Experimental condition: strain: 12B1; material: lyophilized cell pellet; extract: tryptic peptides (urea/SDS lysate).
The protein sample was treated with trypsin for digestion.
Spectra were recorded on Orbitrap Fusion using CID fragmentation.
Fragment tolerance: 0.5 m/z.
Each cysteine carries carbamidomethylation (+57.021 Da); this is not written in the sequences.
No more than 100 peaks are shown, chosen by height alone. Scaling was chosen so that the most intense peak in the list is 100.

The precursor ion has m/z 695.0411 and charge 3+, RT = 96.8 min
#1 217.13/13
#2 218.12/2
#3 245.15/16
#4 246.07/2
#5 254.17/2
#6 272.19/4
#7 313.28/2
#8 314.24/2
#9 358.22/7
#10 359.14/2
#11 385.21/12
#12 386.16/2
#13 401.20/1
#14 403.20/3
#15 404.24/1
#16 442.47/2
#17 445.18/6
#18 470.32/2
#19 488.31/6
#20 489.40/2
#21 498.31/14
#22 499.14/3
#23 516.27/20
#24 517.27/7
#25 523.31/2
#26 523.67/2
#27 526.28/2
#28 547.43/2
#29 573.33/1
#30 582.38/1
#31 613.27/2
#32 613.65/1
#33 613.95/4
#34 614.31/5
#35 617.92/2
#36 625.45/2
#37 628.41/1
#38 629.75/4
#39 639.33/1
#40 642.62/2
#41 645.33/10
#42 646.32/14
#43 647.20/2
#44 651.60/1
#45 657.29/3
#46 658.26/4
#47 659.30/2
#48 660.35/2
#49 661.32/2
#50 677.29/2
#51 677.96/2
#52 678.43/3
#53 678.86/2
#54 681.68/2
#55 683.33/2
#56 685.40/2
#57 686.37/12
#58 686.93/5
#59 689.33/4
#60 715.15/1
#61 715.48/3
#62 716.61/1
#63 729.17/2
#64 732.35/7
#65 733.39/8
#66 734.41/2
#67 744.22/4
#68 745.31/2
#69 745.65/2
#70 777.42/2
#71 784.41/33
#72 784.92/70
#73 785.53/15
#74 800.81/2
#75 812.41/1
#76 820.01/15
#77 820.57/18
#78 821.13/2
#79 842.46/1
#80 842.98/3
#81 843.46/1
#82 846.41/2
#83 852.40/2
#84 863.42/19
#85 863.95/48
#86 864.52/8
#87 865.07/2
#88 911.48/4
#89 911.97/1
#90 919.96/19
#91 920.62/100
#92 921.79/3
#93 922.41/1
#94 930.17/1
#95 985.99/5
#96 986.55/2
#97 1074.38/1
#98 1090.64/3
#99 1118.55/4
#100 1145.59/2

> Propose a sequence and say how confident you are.
- IMLSAPDDVNSLLSGKPGIR - very strong, 99%

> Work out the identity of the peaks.
784.92 y15++ | 863.95 y17++ | 516.27 b5 | 919.96 y18++ | 245.15 b2 | 820.01 y16++ | 498.31 b5-H2O | 217.13 a2 | 358.22 b3 | 517.27 b5 13C | 445.18 b4 | 678.43 y13++ | 499.14 b5-H2O 13C | 442.47 y4 | 359.14 b3 13C

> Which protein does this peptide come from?
PCI domain-containing protein (AB1Y20_010782, A0AB34IPH6), residues 255 to 274.

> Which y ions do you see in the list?
y4, y13, y15, y16, y17 and y18.

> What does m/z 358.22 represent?
The peak at m/z 358.22 is b3: the first 3 residues (IML), charge 1+.

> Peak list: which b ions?
b2, b3, b4 and b5.